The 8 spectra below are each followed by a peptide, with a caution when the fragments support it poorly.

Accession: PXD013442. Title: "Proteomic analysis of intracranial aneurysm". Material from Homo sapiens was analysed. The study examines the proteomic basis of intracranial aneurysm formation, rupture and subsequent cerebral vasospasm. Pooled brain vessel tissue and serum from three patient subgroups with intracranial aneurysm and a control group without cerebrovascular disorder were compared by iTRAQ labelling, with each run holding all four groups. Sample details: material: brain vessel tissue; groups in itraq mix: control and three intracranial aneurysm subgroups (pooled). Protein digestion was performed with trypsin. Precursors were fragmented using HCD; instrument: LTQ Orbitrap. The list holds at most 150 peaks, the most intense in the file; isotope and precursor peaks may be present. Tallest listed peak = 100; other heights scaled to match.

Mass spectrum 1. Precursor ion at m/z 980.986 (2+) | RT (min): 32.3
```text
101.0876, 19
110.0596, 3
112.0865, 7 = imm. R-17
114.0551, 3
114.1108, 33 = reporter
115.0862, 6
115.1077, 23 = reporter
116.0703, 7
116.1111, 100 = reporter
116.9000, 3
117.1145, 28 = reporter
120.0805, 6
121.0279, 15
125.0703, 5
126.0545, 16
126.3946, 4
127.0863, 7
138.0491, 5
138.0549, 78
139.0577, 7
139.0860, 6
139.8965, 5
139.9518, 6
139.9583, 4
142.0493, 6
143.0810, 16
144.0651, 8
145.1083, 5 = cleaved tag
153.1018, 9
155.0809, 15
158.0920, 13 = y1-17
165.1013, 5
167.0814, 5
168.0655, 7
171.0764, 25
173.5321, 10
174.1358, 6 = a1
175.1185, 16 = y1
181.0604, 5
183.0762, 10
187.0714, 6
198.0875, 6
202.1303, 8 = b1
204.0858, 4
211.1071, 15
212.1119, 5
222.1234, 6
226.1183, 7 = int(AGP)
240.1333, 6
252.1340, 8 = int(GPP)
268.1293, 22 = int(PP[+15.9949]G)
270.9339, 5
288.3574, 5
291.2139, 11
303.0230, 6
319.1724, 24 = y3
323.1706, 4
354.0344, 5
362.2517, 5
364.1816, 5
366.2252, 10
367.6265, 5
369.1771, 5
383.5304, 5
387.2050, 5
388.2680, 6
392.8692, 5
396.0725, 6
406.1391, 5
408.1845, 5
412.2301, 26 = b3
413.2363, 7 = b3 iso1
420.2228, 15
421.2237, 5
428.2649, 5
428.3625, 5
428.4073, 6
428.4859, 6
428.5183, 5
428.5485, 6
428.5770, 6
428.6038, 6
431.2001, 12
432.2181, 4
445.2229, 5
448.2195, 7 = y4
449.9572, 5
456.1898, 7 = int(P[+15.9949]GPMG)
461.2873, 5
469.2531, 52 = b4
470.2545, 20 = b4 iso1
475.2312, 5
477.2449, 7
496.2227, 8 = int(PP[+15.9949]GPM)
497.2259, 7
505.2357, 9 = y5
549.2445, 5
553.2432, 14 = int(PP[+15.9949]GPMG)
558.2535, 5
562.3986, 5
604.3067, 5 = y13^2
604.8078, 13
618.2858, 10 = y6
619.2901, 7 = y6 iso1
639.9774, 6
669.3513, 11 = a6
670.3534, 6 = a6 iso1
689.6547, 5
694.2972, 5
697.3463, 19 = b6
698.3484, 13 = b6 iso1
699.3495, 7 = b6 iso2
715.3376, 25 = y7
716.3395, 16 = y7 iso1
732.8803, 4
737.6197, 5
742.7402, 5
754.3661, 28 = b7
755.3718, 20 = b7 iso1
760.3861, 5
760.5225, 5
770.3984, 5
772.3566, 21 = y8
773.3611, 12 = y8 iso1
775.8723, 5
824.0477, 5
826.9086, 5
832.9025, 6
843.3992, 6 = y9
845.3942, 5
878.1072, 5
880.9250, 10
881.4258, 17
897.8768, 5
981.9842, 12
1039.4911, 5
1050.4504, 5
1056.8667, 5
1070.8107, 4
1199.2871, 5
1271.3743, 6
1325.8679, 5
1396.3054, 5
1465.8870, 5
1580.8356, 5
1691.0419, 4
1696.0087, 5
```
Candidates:
#1 [+144.1021]-GPP[+15.9949]GPMGPPGLAGPP[+15.9949]GESGR	75%
#2 something else	25%
Precursor neutral mass: 1959.957 Da

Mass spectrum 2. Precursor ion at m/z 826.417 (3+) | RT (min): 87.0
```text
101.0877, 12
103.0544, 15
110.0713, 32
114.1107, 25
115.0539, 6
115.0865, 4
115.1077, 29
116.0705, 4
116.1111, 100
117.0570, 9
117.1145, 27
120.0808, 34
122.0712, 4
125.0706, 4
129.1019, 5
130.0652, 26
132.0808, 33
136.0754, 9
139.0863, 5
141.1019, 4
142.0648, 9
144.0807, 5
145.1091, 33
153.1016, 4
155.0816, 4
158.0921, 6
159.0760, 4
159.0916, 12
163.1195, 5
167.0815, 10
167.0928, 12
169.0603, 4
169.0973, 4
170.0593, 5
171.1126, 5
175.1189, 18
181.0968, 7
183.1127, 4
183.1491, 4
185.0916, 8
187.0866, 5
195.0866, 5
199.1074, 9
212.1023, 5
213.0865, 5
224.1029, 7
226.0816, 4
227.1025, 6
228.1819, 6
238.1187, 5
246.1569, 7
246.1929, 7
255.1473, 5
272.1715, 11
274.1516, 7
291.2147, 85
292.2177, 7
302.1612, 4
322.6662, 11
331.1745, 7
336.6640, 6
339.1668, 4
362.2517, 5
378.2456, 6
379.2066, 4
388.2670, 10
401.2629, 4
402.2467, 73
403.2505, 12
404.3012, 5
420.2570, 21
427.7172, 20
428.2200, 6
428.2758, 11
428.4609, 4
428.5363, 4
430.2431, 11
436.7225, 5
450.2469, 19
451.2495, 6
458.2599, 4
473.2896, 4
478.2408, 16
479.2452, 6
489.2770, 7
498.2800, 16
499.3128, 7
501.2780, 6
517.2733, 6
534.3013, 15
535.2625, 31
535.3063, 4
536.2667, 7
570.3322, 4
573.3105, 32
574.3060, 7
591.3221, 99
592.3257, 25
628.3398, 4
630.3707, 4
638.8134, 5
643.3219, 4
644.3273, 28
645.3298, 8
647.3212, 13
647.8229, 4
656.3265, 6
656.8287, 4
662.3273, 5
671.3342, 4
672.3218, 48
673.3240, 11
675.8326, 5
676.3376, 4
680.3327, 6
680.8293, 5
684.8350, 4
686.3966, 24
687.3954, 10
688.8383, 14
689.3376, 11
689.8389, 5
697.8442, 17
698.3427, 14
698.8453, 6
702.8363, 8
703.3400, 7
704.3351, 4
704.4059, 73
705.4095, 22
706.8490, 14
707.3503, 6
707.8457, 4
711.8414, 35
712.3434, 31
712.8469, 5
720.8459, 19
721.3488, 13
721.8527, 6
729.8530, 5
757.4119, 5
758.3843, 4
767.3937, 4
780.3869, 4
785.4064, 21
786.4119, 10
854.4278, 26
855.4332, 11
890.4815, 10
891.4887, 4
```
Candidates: no confident match
Precursor neutral mass: 2476.229 Da

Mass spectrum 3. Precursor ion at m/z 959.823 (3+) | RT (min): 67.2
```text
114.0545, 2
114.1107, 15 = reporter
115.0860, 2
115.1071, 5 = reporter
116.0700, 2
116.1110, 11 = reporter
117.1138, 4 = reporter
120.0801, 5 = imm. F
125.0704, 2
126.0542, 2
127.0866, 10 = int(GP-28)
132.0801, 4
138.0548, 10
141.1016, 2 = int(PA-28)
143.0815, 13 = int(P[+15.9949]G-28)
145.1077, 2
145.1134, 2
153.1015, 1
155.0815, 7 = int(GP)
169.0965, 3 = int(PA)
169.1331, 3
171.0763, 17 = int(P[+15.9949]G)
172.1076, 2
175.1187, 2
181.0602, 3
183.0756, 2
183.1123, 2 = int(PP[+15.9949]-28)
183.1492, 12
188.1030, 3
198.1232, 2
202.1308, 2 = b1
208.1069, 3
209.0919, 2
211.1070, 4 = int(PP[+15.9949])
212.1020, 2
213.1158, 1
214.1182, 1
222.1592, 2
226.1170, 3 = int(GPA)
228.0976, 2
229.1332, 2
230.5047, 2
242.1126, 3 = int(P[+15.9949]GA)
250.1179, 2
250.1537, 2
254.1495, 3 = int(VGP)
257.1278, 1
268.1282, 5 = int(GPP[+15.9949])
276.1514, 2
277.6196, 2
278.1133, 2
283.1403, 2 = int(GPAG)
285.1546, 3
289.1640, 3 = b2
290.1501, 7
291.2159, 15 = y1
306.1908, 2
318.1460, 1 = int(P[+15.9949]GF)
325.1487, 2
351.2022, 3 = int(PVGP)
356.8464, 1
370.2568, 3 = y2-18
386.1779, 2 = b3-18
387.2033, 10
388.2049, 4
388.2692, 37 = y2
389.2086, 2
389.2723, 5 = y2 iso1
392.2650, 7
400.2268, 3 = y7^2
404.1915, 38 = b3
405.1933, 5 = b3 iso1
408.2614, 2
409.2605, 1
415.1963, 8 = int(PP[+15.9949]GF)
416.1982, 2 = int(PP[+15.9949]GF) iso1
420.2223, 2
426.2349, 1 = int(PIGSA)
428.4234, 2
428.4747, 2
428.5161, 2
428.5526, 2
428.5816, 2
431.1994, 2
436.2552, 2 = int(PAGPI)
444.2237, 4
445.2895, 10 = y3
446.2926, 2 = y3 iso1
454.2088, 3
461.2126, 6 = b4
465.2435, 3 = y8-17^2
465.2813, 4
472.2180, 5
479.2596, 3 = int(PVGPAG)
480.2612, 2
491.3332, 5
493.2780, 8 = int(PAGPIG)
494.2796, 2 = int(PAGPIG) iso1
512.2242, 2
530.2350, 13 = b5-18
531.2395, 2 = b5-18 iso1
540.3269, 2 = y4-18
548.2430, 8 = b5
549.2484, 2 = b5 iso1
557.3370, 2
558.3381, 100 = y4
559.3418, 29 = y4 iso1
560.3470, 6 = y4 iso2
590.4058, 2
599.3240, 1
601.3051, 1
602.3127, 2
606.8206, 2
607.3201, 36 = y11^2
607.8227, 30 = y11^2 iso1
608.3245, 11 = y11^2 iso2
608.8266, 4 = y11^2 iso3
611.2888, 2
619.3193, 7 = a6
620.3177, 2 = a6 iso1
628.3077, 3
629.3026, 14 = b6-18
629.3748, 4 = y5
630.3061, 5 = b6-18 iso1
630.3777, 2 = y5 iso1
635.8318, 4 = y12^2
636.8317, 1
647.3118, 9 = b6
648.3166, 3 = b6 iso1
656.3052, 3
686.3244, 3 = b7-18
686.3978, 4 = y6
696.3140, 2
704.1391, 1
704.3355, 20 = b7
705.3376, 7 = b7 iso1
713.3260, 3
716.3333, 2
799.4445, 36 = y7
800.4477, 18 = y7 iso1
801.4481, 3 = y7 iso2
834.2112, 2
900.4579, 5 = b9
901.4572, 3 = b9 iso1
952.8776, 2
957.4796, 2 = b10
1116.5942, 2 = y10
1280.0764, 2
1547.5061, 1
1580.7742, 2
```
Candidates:
#1 [+144.1021]-GSDGSVGPVGPAGPIGSAGPP[+15.9949]GFP[+15.9949]GAP[+15.9949]GPK[+144.1021]	70%
#2 something else	30%
Precursor neutral mass: 2876.447 Da

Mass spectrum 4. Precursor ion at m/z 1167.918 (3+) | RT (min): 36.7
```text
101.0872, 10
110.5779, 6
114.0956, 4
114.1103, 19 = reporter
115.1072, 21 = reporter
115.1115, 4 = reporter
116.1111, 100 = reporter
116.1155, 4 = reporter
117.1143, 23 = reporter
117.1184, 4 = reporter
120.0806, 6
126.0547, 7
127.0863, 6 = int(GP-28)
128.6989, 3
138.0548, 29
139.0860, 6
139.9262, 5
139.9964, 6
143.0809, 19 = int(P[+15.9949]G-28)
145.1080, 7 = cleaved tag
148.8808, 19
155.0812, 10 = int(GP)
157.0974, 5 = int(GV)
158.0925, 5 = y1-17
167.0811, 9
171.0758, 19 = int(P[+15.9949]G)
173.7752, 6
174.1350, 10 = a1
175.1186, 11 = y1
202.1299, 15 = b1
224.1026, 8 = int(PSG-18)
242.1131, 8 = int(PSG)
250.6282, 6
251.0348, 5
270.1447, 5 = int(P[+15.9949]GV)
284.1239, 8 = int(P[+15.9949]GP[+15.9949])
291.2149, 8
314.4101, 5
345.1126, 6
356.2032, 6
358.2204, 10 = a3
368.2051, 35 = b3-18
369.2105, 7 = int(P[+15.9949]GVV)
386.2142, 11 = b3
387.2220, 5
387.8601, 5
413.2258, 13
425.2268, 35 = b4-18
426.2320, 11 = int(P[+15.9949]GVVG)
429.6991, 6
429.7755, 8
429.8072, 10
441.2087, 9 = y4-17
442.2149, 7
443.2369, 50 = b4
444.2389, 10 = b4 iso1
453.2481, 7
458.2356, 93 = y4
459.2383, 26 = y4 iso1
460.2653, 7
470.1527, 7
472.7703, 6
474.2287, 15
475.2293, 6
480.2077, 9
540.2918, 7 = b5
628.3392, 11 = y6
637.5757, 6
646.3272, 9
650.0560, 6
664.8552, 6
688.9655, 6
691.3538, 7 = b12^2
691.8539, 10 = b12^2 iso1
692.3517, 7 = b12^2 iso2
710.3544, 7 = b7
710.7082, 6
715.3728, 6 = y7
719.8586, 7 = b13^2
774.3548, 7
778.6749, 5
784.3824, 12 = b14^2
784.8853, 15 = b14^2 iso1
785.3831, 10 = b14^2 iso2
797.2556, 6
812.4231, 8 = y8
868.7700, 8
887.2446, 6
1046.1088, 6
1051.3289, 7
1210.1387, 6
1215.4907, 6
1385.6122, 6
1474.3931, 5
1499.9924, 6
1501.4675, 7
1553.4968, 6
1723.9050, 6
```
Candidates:
#1 [+144.1021]-GPSGPP[+15.9949]GP[+15.9949]DGNK[+144.1021]GEP[+15.9949]GVVGAVGTAGPSGPSGLPGER	25%
#2 [+144.1021]-GPSGPP[+15.9949]GP[+15.9949]DGNK[+144.1021]GEPGVVGAVGTAGP[+15.9949]SGPSGLPGER	15%
#3 something else	60%
Same sequence; the site is what is uncertain.
Precursor neutral mass: 3500.732 Da

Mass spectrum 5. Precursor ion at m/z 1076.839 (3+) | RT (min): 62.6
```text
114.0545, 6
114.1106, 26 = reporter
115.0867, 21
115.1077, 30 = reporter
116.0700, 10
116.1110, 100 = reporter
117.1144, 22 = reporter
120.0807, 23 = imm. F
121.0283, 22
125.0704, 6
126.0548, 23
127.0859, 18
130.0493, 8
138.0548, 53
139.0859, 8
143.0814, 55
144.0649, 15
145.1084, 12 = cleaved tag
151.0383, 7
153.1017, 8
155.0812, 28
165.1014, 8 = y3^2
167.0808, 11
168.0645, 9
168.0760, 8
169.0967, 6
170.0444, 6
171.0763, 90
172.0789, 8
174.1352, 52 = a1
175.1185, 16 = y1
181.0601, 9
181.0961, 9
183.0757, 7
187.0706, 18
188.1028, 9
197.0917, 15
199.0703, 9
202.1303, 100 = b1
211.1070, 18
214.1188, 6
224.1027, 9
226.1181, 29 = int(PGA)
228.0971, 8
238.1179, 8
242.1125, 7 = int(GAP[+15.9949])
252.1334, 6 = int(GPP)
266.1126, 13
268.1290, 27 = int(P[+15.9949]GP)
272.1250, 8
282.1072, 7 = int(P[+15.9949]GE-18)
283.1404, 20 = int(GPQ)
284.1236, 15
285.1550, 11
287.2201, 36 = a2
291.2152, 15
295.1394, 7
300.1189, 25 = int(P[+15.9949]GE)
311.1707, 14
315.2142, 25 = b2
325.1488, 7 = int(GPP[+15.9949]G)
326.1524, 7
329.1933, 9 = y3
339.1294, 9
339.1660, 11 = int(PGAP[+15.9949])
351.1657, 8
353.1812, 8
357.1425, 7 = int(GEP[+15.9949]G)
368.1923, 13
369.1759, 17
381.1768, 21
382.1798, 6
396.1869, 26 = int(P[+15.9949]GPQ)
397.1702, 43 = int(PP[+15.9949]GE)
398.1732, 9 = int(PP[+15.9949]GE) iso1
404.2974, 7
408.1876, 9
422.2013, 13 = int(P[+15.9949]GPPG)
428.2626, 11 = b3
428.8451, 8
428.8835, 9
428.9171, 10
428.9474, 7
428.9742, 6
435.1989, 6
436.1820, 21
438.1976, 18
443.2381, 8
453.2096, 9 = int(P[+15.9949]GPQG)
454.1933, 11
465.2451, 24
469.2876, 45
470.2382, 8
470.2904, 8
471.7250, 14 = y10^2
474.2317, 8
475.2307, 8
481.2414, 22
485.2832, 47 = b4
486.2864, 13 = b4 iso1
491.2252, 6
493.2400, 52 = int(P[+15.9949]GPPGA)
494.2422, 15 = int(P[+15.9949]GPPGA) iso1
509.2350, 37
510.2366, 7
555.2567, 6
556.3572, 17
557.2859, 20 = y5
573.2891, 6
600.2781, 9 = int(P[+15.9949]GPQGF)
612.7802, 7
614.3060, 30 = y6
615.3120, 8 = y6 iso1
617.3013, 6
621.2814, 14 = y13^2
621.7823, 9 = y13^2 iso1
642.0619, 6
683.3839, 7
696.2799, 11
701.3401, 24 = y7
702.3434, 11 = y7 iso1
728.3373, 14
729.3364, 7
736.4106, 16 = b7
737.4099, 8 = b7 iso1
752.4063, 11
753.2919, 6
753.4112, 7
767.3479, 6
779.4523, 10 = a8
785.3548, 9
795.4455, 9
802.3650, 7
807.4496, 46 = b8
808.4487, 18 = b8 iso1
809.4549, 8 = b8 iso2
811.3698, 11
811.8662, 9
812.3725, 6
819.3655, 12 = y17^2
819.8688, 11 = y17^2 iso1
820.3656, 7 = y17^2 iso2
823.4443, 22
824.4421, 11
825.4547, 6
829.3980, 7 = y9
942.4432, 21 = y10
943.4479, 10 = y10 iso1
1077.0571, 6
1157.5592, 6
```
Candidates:
#1 [+144.1021]-GLP[+15.9949]GPPGAP[+15.9949]GPQGFQGPP[+15.9949]GEP[+15.9949]GEP[+15.9949]GASGPMGPR	30%
#2 something else	70%
Precursor neutral mass: 3227.495 Da

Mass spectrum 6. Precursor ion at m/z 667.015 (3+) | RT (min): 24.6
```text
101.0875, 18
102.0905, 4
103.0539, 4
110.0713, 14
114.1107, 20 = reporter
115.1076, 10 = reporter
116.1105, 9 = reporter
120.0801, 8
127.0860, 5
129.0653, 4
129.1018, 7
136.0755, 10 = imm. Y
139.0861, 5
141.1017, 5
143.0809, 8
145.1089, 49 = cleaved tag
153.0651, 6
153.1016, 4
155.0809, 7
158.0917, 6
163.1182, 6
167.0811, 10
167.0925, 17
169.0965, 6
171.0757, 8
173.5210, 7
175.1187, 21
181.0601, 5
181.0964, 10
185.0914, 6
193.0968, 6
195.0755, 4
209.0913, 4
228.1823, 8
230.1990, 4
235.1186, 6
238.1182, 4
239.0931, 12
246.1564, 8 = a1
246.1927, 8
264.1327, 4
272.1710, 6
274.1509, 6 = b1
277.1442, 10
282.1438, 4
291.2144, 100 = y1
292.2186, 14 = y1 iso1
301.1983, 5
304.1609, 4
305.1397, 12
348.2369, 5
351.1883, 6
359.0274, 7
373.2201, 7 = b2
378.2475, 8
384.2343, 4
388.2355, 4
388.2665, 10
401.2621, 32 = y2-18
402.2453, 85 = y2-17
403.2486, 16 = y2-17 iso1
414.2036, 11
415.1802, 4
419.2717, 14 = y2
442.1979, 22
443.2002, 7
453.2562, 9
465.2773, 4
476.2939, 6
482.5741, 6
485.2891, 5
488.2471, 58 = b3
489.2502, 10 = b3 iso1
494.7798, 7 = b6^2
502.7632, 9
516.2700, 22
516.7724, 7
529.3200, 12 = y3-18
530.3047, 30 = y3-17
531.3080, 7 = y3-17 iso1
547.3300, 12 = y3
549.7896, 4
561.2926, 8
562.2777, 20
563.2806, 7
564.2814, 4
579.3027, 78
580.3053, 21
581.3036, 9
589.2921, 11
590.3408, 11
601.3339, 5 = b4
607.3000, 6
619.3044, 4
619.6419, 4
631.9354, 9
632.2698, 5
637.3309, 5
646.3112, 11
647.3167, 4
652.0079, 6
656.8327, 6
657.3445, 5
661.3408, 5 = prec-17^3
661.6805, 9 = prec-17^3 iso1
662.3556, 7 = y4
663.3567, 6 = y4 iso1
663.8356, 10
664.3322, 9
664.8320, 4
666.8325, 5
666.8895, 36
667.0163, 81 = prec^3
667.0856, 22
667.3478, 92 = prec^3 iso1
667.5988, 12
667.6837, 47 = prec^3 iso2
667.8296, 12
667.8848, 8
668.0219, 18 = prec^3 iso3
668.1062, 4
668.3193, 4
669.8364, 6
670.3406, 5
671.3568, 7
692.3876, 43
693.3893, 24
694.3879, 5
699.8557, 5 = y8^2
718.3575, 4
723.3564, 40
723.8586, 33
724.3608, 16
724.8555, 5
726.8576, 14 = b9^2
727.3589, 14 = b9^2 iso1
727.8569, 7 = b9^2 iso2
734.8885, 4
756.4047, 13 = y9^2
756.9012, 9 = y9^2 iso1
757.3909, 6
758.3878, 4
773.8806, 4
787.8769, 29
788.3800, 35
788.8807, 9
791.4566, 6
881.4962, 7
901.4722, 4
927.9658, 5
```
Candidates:
#1 [+144.1021]-EVDLK[+144.1021]DYE[+57.0215]DQQK[+144.1021]	70%
#2 something else	30%
Precursor neutral mass: 1998.023 Da

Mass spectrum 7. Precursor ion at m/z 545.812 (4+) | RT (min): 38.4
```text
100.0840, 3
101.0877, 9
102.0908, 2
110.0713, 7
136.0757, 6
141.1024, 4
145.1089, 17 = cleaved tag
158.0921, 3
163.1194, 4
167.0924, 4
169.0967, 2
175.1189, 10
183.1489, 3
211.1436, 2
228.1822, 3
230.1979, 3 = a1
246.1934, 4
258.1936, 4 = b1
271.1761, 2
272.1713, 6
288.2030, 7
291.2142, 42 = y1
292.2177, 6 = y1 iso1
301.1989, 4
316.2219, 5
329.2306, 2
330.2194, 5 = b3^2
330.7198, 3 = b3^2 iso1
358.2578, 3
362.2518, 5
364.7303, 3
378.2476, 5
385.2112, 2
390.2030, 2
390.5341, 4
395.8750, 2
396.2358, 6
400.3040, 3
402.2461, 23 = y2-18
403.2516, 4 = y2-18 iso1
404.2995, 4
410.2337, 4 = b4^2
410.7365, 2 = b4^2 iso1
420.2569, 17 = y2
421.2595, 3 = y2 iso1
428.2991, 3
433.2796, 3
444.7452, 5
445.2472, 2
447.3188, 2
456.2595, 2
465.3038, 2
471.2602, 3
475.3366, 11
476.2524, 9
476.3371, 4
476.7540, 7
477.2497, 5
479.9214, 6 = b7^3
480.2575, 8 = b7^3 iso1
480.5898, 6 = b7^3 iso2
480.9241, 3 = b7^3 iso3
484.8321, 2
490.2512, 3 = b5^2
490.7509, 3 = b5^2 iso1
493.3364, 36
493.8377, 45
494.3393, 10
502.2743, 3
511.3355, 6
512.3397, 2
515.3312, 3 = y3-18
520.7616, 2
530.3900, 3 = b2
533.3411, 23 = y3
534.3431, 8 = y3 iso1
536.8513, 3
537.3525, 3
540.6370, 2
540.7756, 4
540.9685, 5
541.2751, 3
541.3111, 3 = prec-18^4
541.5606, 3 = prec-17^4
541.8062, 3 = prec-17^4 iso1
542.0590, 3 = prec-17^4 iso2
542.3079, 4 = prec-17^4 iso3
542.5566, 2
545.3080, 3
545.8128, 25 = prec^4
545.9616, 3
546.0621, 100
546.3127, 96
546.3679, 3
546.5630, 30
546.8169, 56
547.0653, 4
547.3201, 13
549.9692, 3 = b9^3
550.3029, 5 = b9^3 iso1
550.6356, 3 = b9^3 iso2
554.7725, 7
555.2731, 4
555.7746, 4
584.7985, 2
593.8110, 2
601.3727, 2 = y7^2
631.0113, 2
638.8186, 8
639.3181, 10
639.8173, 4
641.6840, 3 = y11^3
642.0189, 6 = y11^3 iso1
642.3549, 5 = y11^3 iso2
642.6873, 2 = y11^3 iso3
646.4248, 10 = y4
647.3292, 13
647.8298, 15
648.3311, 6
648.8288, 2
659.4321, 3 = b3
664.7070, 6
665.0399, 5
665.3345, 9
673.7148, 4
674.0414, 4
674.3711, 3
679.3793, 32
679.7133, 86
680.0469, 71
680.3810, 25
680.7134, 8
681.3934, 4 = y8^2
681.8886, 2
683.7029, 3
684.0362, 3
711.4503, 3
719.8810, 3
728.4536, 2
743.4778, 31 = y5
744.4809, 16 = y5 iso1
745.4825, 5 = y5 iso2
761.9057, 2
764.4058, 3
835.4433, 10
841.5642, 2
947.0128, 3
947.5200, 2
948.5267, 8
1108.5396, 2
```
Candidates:
#1 [+144.1021]-LK[+144.1021]EC[+57.0215]C[+57.0215]E[+57.0215]K[+144.1021]PLLEK[+144.1021]	70%
#2 something else	30%
Precursor neutral mass: 2179.219 Da

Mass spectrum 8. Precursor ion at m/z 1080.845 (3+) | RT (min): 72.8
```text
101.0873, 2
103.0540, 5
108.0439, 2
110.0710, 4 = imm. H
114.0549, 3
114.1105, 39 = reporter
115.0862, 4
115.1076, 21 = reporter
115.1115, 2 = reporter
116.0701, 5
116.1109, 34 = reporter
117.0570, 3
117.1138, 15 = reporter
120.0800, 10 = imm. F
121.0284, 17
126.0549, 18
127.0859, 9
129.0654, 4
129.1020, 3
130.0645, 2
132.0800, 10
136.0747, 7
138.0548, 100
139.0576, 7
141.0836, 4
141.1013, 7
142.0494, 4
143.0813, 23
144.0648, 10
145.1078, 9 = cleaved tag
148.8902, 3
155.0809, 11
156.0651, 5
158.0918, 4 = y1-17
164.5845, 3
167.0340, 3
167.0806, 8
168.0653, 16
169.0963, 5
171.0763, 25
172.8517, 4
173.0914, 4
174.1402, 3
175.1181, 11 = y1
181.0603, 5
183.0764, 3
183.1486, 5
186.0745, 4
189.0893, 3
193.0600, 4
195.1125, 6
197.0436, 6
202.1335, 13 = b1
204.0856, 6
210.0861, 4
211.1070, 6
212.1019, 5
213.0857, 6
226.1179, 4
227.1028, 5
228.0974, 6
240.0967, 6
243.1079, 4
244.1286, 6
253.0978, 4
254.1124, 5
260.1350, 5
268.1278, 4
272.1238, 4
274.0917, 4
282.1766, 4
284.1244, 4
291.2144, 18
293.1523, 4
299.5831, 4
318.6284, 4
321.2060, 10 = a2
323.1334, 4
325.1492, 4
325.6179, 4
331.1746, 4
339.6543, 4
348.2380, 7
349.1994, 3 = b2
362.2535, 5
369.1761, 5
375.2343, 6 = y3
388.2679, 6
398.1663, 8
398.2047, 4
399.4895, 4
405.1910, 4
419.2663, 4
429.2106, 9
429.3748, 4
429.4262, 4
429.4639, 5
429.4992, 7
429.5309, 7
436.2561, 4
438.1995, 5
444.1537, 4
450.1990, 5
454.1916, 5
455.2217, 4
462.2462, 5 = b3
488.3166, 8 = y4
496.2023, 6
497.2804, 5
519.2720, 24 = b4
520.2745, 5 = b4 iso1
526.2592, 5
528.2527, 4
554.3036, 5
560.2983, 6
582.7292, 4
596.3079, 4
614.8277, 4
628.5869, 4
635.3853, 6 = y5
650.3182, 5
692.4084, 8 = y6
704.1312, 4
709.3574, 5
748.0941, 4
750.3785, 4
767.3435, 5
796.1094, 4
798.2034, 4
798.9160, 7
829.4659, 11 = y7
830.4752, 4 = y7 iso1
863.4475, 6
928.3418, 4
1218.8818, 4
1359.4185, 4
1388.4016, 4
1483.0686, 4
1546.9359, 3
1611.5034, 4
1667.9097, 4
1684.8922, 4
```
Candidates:
#1 [+144.1021]-GFP[+15.9949]GPP[+15.9949]GPDGLP[+15.9949]GSMGP[+15.9949]P[+15.9949]GTP[+15.9949]SVDHGFLVTR	20%
#2 [+144.1021]-GFP[+15.9949]GP[+15.9949]P[+15.9949]GPDGLP[+15.9949]GSMGP[+15.9949]P[+15.9949]GTPSVDHGFLVTR	5%
#3 [+144.1021]-GFP[+15.9949]GP[+15.9949]P[+15.9949]GPDGLP[+15.9949]GSMGPP[+15.9949]GTP[+15.9949]SVDHGFLVTR	5%
#4 something else	70%
Same sequence; the site is what is uncertain.
Precursor neutral mass: 3239.513 Da